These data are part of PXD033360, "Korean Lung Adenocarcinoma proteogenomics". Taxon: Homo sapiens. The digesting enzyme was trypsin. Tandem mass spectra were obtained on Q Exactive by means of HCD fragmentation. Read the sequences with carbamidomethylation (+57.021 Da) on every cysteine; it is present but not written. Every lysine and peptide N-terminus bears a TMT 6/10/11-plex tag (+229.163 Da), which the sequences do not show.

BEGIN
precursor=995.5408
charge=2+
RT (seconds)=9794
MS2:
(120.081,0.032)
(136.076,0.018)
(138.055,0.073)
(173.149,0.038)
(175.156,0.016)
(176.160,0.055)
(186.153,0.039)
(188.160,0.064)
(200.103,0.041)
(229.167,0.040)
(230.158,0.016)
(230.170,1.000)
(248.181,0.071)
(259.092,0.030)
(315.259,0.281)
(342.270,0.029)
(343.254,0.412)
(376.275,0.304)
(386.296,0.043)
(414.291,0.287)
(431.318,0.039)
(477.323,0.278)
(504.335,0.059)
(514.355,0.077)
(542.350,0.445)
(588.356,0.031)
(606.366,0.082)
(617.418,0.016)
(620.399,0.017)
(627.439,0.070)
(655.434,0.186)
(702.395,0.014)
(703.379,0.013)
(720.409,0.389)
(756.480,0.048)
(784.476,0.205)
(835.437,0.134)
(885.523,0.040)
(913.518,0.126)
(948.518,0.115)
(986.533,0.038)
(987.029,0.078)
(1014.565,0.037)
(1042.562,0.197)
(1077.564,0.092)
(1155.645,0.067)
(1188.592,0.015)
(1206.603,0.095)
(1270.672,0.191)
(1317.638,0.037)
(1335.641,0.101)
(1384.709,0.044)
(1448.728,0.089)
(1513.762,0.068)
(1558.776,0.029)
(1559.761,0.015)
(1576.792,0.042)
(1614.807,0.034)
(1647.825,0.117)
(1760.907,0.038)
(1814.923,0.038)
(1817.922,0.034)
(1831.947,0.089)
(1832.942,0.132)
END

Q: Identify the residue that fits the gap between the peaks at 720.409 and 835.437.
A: The two peaks differ by 115.028; this matches aspartate (D), residue mass 115.027.

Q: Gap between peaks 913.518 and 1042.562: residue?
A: Observed 129.044, residue mass 129.043, matched to glutamine (Q) with deamidation.

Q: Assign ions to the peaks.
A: 200.103 = internal AQ, 230.170 = intact tag, 259.092 = internal EE, 315.259 = a1, 343.254 = b1, 376.275 = y1, 386.296 = a2, 414.291 = b2, 477.323 = y2, 514.355 = a3, 542.350 = b3, 588.356 = y3-18, 606.366 = y3, 627.439 = a4, 655.434 = b4, 702.395 = y4-18, 703.379 = y4-17, 720.409 = y4, 756.480 = a5, 784.476 = b5, 835.437 = y5, 885.523 = a6, 913.518 = b6, 948.518 = y6, 986.533 = prec-18^2+, 987.029 = prec-17^2+, 1014.565 = a7, 1042.562 = b7, 1077.564 = y7, 1155.645 = b8, 1188.592 = y8-18, 1206.603 = y8, 1270.672 = b9, 1317.638 = y9-18, 1335.641 = y9, 1384.709 = b10, 1448.728 = y10, 1513.762 = b11, 1558.776 = y11-18, 1559.761 = y11-17, 1576.792 = y11, 1614.807 = b12, 1647.825 = y12

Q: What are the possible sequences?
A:
#1 IAQLEEQ[Deamidated]LDNETK - 99%